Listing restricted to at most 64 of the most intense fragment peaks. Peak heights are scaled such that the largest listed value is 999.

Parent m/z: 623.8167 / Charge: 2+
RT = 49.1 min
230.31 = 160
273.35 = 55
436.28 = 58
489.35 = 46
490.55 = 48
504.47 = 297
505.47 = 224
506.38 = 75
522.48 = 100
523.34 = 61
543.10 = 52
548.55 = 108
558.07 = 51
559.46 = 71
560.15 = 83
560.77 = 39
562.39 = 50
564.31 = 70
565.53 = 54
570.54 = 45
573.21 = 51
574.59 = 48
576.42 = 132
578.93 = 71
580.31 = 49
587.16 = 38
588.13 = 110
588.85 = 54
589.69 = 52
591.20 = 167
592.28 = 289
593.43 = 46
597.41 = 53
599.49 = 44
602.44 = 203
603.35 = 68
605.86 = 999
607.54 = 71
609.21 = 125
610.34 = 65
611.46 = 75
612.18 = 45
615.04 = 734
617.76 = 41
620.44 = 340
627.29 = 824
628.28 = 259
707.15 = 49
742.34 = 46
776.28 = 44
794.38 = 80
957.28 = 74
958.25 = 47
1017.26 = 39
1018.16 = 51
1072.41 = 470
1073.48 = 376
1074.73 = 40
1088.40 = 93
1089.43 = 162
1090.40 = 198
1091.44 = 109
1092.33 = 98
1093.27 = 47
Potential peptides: {"K[TMT6plex]FDSSYDR": "85%"}
Precursor error: -0.3 ppm
Matched intensity: 43%
Bond coverage: 4 of 7
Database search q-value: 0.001
Measured neutral mass: 1245.619 Da
Order taken from the database: K1-F2, Y6-D7
Labelled peaks:
627.29	y(5)
742.34	y(6) +D
620.44	b(3) +K[TMT6plex]FD
794.38	b(5) +SS
1072.41	b(7) +YD
609.21	y(5)-H2O
602.44	b(3)-H2O
776.28	b(5)-H2O
592.28	a(3)
615.04	prec-H2O^2
628.28	y(5) M+1
1073.48	b(7) M+1

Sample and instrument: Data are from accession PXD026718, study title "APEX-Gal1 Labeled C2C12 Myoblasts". Taxonomy: Mus musculus. The study looks for cell-surface interaction partners of the glycan binding protein galectin-1 in mouse myoblasts, since these interactions influence myogenic differentiation. A proximity labeling (APEX) galectin-1 construct biotinylated nearby proteins, which were enriched on streptavidin and quantified by TMT-multiplexed LC-MS/MS. The sample: strain: C2C12; material: myoblast cells; treatment: APEX-galectin-1 proximity labeling; extract: streptavidin enrichment of biotinylated proteins. The peptides come from proteins digested with trypsin. Fragmentation by CID; spectra measured on Orbitrap Fusion. Fragments were measured at unit resolution, so match them within 0.5 m/z.